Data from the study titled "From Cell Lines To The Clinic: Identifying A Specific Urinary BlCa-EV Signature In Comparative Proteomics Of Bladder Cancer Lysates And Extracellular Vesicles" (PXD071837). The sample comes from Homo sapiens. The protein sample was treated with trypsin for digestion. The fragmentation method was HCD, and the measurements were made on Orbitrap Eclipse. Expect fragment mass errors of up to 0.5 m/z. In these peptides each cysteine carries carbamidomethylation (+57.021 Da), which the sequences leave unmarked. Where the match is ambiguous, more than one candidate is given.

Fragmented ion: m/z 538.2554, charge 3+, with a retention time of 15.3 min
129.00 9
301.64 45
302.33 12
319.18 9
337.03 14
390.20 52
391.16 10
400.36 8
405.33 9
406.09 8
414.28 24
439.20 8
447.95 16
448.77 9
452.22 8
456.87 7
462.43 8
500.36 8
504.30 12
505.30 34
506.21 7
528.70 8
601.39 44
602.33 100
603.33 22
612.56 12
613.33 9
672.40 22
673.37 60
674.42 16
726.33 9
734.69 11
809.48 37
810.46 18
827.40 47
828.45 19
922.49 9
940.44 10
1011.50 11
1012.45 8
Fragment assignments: 301.64 [y(6)++] | 319.18 [y(3)+] | 337.03 [y(7)++] | 390.20 [y(4)+] | 391.16 [y(4)+ isotope] | 405.33 [b(7)-H2O++] | 414.28 [b(7)++] | 452.22 [b(4)+] | 505.30 [y(5)+] | 602.33 [y(6)+] | 603.33 [y(6)+ isotope] | 612.56 [b(11)++] | 673.37 [y(7)+] | 674.42 [y(7)+ isotope] | 726.33 [b(6)+] | 827.40 [b(7)+] | 828.45 [b(7)+ isotope] | 922.49 [b(8)-H2O+] | 940.44 [b(8)+] | 1011.50 [b(9)+] | 1012.45 [b(9)+ isotope]
Peptide: SNIHCNTIAPN(deam)AGSR - 0.98
Chemical formula: C64H105N23O24S; Error: +1.2 ppm; Explained intensity: 67%; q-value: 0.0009; Taxon: Homo sapiens; Stretches of unproven order: S1-H4, C5-N6, G13-R15